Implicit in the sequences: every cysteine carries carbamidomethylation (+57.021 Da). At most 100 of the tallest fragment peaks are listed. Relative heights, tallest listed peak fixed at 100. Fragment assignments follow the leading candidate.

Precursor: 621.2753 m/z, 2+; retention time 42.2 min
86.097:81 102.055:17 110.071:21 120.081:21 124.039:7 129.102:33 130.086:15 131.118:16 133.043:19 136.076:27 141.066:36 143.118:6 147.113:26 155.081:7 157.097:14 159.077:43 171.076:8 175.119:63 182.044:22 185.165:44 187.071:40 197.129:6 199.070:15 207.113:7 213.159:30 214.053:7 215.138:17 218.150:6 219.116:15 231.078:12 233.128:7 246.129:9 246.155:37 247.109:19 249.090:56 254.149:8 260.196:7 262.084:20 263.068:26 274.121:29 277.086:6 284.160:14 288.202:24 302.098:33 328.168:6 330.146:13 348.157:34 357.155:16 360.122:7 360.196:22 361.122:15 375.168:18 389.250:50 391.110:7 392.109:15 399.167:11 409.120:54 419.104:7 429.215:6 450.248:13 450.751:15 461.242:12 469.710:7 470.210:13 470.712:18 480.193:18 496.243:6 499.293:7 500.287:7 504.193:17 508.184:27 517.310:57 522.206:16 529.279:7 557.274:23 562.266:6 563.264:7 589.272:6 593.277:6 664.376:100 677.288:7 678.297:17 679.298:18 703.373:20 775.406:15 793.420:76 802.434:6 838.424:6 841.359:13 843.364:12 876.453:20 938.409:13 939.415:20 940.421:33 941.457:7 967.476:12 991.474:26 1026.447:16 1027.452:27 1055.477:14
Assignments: 175.12 (y1) | 288.20 (y2) | 389.25 (y3) | 517.31 (y4) | 664.38 (y5) | 793.42 (y6) | 1055.48 (y8) | 187.07 (b2) | 302.10 (b3) | 499.29 (y4-18) | 500.29 (y4-17) | 775.41 (y6-18) | 876.45 (y7-64) | 159.08 (a2) | 392.11 (int EDM(+15.99)) | 86.10 (immonium L/I) | 102.06 (immonium E) | 120.08 (immonium F)
Ranked matches:
1. GEDM(+15.99)EFQTLR, 99%
Chemical formula: C51H80N14O20S
Calculated mass: 1240.5394 Da
Mass error: -2.7 ppm
Share of listed intensity explained: 34%
Bond coverage: 8 of 9
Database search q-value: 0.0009
Protein match: FI18012p1 (Dmel\CG4984, E1JGK3)
Precursor neutral mass: 1240.536 Da
Residues the ladder does not order: G1-E2

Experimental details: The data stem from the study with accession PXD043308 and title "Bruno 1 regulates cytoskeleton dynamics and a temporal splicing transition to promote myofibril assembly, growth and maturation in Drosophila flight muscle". The sample under study is from Drosophila melanogaster. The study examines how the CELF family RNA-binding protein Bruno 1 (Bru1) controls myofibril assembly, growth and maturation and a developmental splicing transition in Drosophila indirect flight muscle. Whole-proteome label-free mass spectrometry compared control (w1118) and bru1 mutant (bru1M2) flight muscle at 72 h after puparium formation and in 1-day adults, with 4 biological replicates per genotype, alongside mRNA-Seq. Experimental condition: material: flight muscle. The protease here was trypsin. Mass spectrometer: Q Exactive HF. Fragmentation method: HCD.